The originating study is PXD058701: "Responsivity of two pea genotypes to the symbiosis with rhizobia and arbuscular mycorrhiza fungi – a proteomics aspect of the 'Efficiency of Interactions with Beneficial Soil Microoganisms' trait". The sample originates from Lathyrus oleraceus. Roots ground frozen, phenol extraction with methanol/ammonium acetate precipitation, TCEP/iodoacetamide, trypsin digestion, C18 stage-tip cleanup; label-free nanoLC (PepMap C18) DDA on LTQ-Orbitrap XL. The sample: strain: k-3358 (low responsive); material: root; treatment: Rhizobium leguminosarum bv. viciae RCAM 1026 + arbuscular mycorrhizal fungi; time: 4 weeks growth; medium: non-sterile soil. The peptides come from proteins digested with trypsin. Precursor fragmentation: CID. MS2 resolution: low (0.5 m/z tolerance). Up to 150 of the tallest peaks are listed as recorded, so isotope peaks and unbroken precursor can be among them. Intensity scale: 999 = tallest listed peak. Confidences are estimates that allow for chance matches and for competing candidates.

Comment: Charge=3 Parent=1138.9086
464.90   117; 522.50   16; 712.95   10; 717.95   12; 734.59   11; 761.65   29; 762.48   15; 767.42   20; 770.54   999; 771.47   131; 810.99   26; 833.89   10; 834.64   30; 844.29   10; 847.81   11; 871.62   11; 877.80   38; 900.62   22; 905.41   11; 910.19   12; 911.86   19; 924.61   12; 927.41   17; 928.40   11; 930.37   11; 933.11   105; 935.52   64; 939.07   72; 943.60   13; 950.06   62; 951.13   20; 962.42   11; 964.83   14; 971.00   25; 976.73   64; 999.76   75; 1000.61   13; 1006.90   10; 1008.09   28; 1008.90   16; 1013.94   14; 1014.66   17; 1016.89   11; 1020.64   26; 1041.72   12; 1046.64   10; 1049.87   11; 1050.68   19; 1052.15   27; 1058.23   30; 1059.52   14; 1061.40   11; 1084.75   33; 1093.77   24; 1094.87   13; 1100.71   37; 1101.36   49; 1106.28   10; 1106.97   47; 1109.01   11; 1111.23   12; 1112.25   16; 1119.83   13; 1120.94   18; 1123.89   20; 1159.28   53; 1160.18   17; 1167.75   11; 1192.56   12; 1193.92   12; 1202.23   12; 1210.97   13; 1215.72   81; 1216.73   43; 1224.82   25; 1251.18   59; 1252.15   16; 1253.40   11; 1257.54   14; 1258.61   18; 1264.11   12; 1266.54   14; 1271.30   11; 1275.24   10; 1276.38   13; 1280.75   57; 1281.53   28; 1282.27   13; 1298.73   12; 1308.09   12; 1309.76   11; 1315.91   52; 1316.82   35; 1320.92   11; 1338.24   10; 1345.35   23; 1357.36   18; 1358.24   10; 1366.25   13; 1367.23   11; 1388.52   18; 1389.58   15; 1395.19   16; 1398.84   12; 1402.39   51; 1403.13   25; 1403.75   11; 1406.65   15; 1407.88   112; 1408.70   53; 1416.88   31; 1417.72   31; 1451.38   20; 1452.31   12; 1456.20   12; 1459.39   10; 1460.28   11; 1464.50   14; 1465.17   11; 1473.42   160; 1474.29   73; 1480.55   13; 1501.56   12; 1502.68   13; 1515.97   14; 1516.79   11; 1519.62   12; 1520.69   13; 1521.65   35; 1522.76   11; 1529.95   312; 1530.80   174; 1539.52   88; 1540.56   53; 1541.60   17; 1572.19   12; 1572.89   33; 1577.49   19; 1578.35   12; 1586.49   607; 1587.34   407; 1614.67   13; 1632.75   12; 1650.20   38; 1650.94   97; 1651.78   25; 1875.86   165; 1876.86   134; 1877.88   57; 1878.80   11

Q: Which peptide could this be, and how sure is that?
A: GYFEDRRPASNMDPYVVTSMIAETTILLKP
Reliability: 0.99

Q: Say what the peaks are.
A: 770.54 (b13 2+); 900.62 (b15 2+); 950.06 (b16 2+); 999.76 (b17 2+); 1093.77 (b19 2+); 1159.28 (b20 2+); 1215.72 (b21 2+); 1251.18 (b22 2+); 1402.39 (y25 2+); 1407.88 (b25-H2O 2+); 1416.88 (b25 2+); 1417.72 (y13); 1473.42 (b26 2+); 1521.65 (b13-H2O); 1522.76 (b13-H2O M+1); 1529.95 (b27 2+); 1539.52 (b13); 1540.56 (b13 M+1); 1586.49 (b28 2+); 1875.86 (y17); 1876.86 (y17 M+1)

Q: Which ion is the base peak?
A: The signal at m/z 770.54 corresponds to b13 2+, namely the first 13 residues (GYFEDRRPASNMD), charge 2+.

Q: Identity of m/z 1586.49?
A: m/z 1586.49, ion b28 2+, the first 28 residues (GYFEDRRPASNMDPYVVTSMIAETTILL), charge 2+.

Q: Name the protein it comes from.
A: Glutamine synthetase nodule isozyme (GS1, P08282, Pisum sativum), residues 326 to 355 (shared; other genes: 2).